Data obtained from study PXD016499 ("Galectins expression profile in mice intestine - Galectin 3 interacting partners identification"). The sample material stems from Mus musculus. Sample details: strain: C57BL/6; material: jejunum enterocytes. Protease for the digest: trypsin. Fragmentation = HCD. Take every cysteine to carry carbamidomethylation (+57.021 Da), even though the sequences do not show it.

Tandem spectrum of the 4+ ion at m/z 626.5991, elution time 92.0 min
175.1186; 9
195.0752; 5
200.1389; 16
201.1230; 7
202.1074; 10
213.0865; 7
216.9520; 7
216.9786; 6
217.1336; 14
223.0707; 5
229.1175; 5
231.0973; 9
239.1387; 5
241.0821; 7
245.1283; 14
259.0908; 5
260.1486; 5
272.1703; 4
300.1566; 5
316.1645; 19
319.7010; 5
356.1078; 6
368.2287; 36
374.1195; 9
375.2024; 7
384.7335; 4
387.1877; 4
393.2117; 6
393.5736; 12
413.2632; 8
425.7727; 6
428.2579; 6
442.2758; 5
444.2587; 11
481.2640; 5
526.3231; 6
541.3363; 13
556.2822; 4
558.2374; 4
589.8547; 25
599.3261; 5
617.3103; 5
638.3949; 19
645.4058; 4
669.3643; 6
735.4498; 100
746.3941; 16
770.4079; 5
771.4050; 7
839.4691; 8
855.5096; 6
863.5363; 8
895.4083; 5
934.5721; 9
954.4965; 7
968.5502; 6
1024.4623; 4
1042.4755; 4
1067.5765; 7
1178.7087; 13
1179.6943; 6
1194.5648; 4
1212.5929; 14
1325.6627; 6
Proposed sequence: [+42.0106]-DTDIAVHTFLGIPFAKPPVGPLR - 75%
Marked peaks: 175.1186 y1+ | 200.1389 int AK | 201.1230 int DI-CO | 217.1336 int PF-CO | 229.1175 int DI | 231.0973 a2+ | 241.0821 b2-H2O+ | 245.1283 int PF | 259.0908 b2+ | 300.1566 int DIA | 316.1645 int PFA | 319.7010 y6++ | 356.1078 b3-H2O+ | 368.2287 y7++ | 374.1195 b3+ | 393.5736 y11+++ | 442.2758 y4+ | 444.2587 int PFAK | 541.3363 y5+ | 558.2374 b5+ | 589.8547 y11++ | 638.3949 y6+ | 735.4498 y7+ | 855.5096 y16++ | 863.5363 y8+ | 895.4083 b8+ | 934.5721 y9+ | 1024.4623 b9-H2O+ | 1042.4755 b9+ | 1178.7087 y11+ | 1194.5648 b11-H2O+ | 1212.5929 b11+ | 1325.6627 b12+